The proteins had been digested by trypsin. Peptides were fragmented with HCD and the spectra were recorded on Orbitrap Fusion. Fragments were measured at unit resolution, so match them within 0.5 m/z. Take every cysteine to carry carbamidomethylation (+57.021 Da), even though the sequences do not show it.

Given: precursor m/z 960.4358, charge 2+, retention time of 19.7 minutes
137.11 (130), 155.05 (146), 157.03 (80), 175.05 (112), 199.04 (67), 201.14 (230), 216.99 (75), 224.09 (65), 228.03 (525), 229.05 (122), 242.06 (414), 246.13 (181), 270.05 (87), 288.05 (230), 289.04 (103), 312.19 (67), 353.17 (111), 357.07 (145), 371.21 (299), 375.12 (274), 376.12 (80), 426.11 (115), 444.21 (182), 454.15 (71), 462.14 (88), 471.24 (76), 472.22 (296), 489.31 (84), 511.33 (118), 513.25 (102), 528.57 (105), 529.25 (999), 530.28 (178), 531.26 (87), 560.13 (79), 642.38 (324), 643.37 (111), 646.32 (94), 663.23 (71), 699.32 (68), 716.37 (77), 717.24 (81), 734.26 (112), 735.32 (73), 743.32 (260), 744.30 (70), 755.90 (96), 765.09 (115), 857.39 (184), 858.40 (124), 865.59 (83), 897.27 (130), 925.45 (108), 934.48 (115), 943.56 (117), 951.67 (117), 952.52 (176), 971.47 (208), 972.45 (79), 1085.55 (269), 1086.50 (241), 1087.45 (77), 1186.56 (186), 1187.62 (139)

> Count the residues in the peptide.
Residues: 19.

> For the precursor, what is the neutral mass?
In daltons, 1918.857, from (m/z − 1.00728) × 2.

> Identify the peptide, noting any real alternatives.
SSAESSNATNNNTLGTESK(+8.01)
Probability correct: 99%

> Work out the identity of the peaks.
137.11 = y1-H2O, 155.05 = y1, 157.03 = b2-H2O, 175.05 = b2, 224.09 = y2-H2O, 228.03 = b3-H2O, 242.06 = y2, 246.13 = b3, 353.17 = y3-H2O, 357.07 = b4-H2O, 371.21 = y3, 375.12 = b4, 376.12 = b4+i, 444.21 = b5-H2O, 454.15 = y4-H2O, 462.14 = b5, 472.22 = y4, 529.25 = y5, 530.28 = y5+i, 642.38 = y6, 643.37 = y6+i, 663.23 = b7, 716.37 = b8-H2O, 717.24 = b8-NH3, 734.26 = b8, 743.32 = y7, 744.30 = y7+i, 857.39 = y8, 858.40 = y8+i, 951.67 = p-H2O^2, 971.47 = y9, 972.45 = y9+i, 1085.55 = y10, 1186.56 = y11, 1187.62 = y11+i

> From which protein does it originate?
Increased sodium tolerance protein 2 (IST2, P38250), residues 763 to 781.